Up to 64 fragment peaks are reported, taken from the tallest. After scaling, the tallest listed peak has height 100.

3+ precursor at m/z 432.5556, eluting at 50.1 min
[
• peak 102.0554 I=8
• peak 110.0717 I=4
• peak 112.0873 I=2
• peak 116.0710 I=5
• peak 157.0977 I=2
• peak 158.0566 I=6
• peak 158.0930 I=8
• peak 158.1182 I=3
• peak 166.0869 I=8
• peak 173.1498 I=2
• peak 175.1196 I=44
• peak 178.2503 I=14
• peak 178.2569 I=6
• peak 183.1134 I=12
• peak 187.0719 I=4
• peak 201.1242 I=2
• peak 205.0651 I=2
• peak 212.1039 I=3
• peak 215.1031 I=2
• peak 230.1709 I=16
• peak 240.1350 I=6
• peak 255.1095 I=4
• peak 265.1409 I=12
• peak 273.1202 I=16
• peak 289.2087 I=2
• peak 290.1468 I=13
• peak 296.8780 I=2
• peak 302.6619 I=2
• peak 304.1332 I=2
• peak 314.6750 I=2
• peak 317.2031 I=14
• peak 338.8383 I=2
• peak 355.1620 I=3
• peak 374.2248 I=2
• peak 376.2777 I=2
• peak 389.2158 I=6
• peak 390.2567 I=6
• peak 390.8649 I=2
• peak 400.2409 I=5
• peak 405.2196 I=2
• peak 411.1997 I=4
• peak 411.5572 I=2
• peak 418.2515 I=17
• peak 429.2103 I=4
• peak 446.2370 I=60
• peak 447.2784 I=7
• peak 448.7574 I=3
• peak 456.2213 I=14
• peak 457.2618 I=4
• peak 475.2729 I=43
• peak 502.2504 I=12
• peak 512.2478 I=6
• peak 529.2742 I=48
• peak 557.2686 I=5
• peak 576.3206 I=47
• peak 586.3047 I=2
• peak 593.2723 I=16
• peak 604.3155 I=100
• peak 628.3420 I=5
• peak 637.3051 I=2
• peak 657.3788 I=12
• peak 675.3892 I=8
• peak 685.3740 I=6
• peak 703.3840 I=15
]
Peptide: (tmt)-STGEVM(ox)GVDR 99%
Bonds covered: 9 of 9; Protein's organism: Desulfitobacterium hafniense; Measured neutral mass: 1294.645 Da
Ions assigned: y1 at 175.1196, y2 at 290.1468, y3 at 389.2158, y4 at 446.2370, y5 at 593.2723, y7^2+ at 411.1997, b1 at 317.2031, b2 at 418.2515, b3 at 475.2729, b4 at 604.3155, b5 at 703.3840, y1-17 at 158.0930, y2-17 at 273.1202, y4-17 at 429.2103, y5-64 at 529.2742, y6-64 at 628.3420, b2-18 at 400.2409, b3-18 at 457.2618, b4-18 at 586.3047, b5-18 at 685.3740, a1 at 289.2087, a2 at 390.2567, a3 at 447.2784, a4 at 576.3206, a5 at 675.3892, int(GV) at 157.0977, int(GE) at 187.0719, int(M(ox)G) at 205.0651, int(VD) at 215.1031, int(VM(ox)G) at 304.1332, immonium E at 102.0554, immonium R-17 at 112.0873, tag ion at 230.1709

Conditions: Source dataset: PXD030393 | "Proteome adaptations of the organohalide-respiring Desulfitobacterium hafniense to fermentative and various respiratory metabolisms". Sample origin: Desulfitobacterium hafniense DCB-2. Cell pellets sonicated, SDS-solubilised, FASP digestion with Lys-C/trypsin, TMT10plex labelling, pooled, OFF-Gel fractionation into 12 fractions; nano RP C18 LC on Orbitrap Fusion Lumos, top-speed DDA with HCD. Sample details: strain: DCB-2; material: cells; extract: OFF-Gel peptide fraction; fraction: 01. Digested with trypsin. The fragmentation method was HCD, and the measurements were made on Orbitrap Fusion Lumos.